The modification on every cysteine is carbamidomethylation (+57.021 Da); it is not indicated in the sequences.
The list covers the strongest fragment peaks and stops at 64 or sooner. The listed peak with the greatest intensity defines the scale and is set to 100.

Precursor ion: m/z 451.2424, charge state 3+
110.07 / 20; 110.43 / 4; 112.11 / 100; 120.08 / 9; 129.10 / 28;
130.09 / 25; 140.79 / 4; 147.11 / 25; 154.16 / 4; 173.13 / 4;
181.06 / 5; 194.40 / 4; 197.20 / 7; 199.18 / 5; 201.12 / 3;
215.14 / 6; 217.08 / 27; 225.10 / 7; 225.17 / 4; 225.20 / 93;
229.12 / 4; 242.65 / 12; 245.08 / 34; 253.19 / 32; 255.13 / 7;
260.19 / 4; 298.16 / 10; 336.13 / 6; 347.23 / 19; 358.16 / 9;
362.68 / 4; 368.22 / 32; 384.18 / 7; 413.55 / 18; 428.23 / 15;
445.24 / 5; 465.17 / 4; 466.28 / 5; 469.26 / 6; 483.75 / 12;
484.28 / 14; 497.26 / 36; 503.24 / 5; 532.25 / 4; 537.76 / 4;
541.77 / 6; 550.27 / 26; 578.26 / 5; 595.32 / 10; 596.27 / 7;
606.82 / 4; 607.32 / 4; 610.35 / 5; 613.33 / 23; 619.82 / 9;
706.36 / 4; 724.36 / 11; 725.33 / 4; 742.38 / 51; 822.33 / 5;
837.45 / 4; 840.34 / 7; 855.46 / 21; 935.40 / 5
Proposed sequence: [Delta:H(2)C(2)]-ILDEIEEHSIK
Conf.: strong
Theoretical neutral mass: 1350.7031 Da; Precursor error: +1.7 ppm; Matched intensity: 83%; Bond coverage: 9 of 10; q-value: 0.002; Protein match: Septin-2 (Septin2, P42208); Location: 199-209; Protein's organism: Mus musculus; Measured neutral mass: 1350.705 Da; Residues the ladder does not order: I1-L2
Fragment annotation:
- 112.11: a1
- 225.20: a2
- 742.38: y6
- 497.26: b4
- 245.08: int. DE
- 368.22: b3
- 253.19: b2
- 129.10: y1-H2O
- 217.08: int. DE-CO
- 550.27: y9++
- 147.11: y1
- 130.09: y1-NH3
- 613.33: y5
- 855.46: y7
- 110.07: H immonium
- 347.23: y3
- 428.23: y7++
- 484.28: y4
- 483.75: y8-H2O++
- 242.65: y4++
- 724.36: y6-H2O
- 298.16: y5-H2O++
- 595.32: y5-H2O
- 358.16: int. LDE
- 225.10: int. HS
- 469.26: a4
- 503.24: b8++
- 445.24: precursor-H2O+++
- 466.28: y4-H2O
- 610.35: b5
- 229.12: int. LD
- 537.76: b9-H2O++
- 260.19: y2
- 173.13: int. SI-CO
- 362.68: y6-H2O++
- 837.45: y7-H2O
- 201.12: int. SI

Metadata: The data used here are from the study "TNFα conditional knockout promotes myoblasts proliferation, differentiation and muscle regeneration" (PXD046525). Organism of origin: Mus musculus. Experimental condition: material: primary myoblasts; genotype: floxed control (Tnf flox); time: 2 days differentiation; extract: nuclear protein fraction. The digest was prepared with trypsin. MS instrument: Orbitrap Exploris 480 | fragmentation: HCD.